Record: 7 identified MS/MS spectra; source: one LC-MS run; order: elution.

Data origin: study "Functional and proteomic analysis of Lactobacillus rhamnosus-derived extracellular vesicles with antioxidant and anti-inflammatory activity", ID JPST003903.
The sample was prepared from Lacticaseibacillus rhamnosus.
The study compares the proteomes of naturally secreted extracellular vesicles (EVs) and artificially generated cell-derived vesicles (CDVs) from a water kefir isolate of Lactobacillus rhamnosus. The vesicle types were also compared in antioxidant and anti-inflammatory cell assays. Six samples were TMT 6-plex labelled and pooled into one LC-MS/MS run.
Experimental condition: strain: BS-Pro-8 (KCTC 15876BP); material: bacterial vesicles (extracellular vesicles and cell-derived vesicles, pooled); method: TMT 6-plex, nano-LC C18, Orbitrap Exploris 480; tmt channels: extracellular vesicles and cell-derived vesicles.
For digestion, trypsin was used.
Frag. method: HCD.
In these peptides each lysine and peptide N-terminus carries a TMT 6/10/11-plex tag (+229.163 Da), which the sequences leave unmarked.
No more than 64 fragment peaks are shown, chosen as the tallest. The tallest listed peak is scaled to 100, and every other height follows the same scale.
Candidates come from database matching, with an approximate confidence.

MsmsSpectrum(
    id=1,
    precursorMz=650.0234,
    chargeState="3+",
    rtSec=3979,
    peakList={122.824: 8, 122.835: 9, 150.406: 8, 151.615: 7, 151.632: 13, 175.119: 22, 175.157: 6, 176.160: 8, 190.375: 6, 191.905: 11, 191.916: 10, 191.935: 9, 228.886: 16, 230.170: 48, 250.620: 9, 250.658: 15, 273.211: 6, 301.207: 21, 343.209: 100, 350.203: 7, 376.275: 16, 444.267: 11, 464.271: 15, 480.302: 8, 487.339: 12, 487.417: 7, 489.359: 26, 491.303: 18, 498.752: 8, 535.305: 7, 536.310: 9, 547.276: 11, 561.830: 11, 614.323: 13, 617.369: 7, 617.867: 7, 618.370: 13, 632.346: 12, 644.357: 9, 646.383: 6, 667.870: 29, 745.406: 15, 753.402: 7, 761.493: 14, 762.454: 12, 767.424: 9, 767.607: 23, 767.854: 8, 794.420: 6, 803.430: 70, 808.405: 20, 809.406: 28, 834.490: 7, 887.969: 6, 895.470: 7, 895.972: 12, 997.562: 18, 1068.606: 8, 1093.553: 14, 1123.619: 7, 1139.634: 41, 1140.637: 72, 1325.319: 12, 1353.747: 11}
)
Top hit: VDTGKYPDGVDPAR (0.90)
Molecular formula: C80[13C]8H140N20[15N]2O27; Error: +0.8 ppm
Identified fragments: 175.119 y1, 230.170 whole tag, 343.209 y3, 444.267 b2, 480.302 b5++, 561.830 b6++, 614.323 y6, 667.870 b8++, 794.420 b11-H2O++, 803.430 b11++, 808.405 y8-H2O

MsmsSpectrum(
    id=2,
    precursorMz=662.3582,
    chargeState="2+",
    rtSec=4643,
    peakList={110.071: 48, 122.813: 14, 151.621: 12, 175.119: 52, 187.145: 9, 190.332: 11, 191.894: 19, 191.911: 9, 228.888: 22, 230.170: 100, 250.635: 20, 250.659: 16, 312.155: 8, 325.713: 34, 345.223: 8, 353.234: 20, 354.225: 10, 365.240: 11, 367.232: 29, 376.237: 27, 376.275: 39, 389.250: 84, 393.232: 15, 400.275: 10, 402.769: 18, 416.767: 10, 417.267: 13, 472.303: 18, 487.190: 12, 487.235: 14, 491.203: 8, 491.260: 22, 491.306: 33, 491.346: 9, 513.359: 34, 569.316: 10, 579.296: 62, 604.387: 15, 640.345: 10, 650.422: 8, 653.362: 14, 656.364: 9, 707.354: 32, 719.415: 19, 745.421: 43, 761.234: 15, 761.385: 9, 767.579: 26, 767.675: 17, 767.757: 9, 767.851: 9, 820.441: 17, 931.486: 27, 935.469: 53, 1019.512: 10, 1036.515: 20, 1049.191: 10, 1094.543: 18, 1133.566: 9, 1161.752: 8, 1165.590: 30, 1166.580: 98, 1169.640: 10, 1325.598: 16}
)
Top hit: YADQLDTIR (0.99)
Molecular formula: C55[13C]4H95N14[15N]O19; Error: -1.1 ppm
Identified fragments: 175.119 y1, 230.170 whole tag, 365.240 a1, 389.250 y3, 393.232 b1, 579.296 b3, 707.354 b4, 745.421 y6, 820.441 b5, 931.486 y8, 935.469 b6, 1036.515 b7

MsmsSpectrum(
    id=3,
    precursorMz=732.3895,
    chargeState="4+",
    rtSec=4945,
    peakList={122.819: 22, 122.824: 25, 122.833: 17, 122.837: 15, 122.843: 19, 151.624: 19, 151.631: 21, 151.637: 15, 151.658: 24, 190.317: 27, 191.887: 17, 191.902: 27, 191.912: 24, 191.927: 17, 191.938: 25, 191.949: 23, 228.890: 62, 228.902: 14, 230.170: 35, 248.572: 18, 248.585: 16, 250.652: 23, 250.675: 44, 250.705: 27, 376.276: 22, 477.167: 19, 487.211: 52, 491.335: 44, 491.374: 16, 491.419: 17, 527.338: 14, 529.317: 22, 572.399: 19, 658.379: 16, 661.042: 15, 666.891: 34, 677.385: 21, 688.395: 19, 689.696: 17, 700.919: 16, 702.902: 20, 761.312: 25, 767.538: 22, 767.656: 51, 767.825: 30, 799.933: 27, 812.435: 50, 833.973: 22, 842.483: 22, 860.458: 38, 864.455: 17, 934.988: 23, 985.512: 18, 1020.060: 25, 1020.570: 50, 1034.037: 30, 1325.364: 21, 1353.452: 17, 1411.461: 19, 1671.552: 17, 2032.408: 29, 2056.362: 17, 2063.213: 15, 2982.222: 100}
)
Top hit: TPVMMAPTAAQGLAHSQGEKDTAR (0.90)
Molecular formula: C118[13C]8H210N34[15N]2O39S2; Error: +2.8 ppm
Identified fragments: 230.170 whole tag, 527.338 b3, 658.379 b4, 689.696 y18+++, 799.933 y13++, 860.458 b6, 934.988 y16++, 985.512 y17++, 1034.037 y18++

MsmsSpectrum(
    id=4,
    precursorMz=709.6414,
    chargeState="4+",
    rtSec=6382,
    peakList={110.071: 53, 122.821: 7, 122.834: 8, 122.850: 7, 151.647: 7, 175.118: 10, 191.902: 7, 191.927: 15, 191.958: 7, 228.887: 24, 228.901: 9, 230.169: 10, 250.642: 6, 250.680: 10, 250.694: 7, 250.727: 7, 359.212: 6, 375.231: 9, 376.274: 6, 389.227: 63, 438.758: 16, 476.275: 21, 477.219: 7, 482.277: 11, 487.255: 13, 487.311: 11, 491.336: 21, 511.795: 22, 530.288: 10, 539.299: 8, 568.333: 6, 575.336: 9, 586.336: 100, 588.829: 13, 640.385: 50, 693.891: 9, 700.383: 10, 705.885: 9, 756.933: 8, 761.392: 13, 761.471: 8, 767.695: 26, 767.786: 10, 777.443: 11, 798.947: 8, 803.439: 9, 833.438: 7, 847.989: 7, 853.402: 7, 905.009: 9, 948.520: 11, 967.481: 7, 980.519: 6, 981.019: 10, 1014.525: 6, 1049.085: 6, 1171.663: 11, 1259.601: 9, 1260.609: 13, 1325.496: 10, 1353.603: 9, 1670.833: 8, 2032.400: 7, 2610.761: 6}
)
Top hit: EAPIHVSNVM(ox)LLDPETNKPTR (0.99)
Molecular formula: C118[13C]8H209N31[15N]2O38S; Error: -0.0 ppm
Identified fragments: 110.071 imm H, 175.118 y1, 230.169 whole tag, 359.212 b1, 389.227 b5++, 438.758 b6++, 482.277 b7++, 530.288 b8-H2O++, 539.299 b8++, 586.336 y8++, 588.829 b9++, 640.385 b4, 700.383 y10++, 756.933 y11++, 777.443 b5, 948.520 y15-CH4SO++, 980.519 y15++, 981.019 y15++ iso1, 1171.663 y8

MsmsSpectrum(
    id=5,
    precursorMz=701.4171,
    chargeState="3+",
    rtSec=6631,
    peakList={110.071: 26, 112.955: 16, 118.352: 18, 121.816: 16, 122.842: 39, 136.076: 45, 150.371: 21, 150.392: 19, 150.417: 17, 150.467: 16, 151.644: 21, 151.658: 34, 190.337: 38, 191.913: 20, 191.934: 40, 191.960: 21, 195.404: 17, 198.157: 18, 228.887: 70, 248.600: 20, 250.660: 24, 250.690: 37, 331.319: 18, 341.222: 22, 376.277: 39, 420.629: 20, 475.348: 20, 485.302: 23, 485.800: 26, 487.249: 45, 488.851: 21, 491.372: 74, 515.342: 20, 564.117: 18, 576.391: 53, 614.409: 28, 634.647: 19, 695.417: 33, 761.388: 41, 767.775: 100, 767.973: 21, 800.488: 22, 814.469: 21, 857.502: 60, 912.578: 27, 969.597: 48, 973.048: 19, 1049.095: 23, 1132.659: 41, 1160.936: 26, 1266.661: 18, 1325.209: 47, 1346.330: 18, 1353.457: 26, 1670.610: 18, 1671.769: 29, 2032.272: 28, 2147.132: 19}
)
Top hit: TIAVLGGAGYIGSHTVK (0.99)
Molecular formula: C90[13C]8H162N22[15N]2O26; Error: -0.3 ppm
Identified fragments: 110.071 imm H, 136.076 imm Y, 341.222 AVLG internal, 376.277 y1, 475.348 y2, 485.800 y7++, 515.342 b3, 576.391 y3, 614.409 b4, 695.417 parent-H2O+++, 800.488 y5, 814.469 b15++, 857.502 y6, 912.578 b8, 969.597 b9, 1132.659 b10

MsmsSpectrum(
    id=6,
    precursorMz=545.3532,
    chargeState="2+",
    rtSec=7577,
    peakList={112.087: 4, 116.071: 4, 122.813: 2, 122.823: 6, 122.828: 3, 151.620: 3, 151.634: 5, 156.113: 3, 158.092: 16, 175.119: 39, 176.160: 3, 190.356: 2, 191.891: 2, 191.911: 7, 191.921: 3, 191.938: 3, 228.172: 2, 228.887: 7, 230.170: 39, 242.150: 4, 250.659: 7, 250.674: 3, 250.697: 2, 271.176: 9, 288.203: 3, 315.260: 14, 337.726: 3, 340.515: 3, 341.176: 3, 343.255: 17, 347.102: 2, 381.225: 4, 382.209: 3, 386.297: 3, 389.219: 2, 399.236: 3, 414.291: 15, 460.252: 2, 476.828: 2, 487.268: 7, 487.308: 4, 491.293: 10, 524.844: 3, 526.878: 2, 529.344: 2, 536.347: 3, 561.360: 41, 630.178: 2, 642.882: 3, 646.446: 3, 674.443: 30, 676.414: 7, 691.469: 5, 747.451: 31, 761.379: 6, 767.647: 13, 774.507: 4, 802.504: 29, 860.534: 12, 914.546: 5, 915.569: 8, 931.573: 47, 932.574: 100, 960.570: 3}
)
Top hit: IAFLQLR (0.99)
Molecular formula: C49[13C]4H89N12[15N]O11; Error: +0.9 ppm
Identified fragments: 112.087 imm R-NH3, 158.092 y1-NH3, 175.119 y1, 230.170 whole tag, 242.150 LQ internal, 271.176 y2-NH3, 288.203 y2, 315.260 a1, 343.255 b1, 386.297 a2, 389.219 FLQ internal, 399.236 y3-NH3, 414.291 b2, 529.344 y4, 536.347 parent-H2O++, 561.360 b3, 646.446 a4, 674.443 b4, 676.414 y5, 747.451 y6, 774.507 a5, 802.504 b5

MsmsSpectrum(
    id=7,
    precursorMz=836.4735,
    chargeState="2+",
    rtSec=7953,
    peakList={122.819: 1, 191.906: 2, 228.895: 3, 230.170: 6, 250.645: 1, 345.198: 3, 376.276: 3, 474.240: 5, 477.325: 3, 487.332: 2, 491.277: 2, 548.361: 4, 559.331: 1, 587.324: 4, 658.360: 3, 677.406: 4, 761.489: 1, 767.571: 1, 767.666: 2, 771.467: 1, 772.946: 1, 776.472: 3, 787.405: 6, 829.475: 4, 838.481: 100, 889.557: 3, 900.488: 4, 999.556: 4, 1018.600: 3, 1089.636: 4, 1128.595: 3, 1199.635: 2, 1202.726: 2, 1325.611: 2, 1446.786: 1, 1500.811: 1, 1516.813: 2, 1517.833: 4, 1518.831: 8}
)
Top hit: SINNLLNAINNSR (0.90)
Molecular formula: C67[13C]4H123N22[15N]O23; Error: +3.5 ppm
Identified fragments: 230.170 whole tag, 658.360 b4, 771.467 b5, 1128.595 y10